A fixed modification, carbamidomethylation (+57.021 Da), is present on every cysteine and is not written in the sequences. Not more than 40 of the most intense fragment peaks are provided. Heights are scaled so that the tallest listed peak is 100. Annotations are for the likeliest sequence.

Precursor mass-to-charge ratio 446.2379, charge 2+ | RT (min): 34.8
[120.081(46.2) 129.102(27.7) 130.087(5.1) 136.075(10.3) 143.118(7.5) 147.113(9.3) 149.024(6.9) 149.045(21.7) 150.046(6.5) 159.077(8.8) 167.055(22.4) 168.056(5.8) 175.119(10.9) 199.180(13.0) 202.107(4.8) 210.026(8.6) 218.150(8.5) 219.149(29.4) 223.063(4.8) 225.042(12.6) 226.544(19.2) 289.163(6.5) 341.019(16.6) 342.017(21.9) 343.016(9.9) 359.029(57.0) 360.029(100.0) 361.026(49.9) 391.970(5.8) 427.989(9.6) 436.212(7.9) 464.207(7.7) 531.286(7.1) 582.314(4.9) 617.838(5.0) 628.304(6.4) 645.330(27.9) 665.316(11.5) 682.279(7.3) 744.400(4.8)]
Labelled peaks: 175.119 [y1], 289.163 [y2], 531.286 [y4], 645.330 [y5], 744.400 [y6], 628.304 [y5-NH3], 219.149 [a2], 120.081 [immonium F]
Top hit: FVNLENR (0.99)
Elemental formula: C39H62N12O12
Protein: FAD-dependent oxidoreductase (CBS1_02305, A0ABX5QU62)
Location: 148-154
Protein's organism: Fervidobacterium changbaicum

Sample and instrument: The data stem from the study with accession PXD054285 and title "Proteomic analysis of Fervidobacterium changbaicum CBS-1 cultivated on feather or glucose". Origin (species): Fervidobacterium changbaicum. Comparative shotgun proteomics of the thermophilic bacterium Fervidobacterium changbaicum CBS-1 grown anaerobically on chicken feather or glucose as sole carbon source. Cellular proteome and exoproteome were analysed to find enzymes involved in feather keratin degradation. Sample conditions: strain: CBS-1; genome: CP026721. Digestion: trypsin. Instrument used: Orbitrap Exploris 480.